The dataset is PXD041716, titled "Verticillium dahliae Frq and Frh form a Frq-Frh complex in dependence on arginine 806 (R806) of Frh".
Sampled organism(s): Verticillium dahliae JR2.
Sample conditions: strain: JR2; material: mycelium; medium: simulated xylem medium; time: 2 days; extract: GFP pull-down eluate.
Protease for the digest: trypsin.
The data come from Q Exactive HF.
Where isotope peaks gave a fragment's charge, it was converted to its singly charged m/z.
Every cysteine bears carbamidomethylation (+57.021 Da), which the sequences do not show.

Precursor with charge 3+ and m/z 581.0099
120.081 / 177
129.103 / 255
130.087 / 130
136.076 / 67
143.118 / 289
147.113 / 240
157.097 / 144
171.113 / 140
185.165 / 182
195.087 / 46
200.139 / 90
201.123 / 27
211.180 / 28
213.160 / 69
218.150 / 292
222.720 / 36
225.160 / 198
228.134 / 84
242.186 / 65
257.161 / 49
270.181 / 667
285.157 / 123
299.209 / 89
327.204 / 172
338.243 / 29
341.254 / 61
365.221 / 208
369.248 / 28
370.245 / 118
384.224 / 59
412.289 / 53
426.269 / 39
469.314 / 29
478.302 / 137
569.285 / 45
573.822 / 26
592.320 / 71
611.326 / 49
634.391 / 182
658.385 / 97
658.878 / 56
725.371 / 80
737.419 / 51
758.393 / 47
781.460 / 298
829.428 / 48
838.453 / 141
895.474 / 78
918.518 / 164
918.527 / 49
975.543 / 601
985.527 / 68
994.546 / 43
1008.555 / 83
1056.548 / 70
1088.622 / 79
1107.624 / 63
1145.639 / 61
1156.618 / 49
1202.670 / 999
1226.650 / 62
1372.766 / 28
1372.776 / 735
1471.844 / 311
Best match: VGIVGIGGIGHFGVLFAK
Probability correct: 0.99
Modified residues: none
Chemical formula: C84H133N21O19
Mass error: -0.5 ppm
Cleavages seen: 15 of 17
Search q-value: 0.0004
Measured neutral mass: 1740.008 Da
Fragment annotation: 1202.670: y12, 1372.776: y14, 270.181: b3, 975.543: y9, 1471.844: y15, 781.460: y7, 218.150: y2, 143.118: internal GI-CO, 129.103: a2, 147.113: y1, 365.221: y3, 185.165: internal IV-CO, 634.391: y6, 120.081: immonium F, 327.204: internal GIVG, 918.518: y8, 157.097: b2, 171.113: internal GI, 478.302: y4, 130.087: y1-NH3, 285.157: internal GIGG, 658.385: y13++, 200.139: y2-H2O, 228.134: internal GIG, 1088.622: y10, 213.160: internal IV, 242.186: a3, 1107.624: b12, 341.254: a4, 1145.639: y11, 195.087: internal GH, 426.269: b5, 369.248: b4, 201.123: y2-NH3, 573.822: b13-H2O++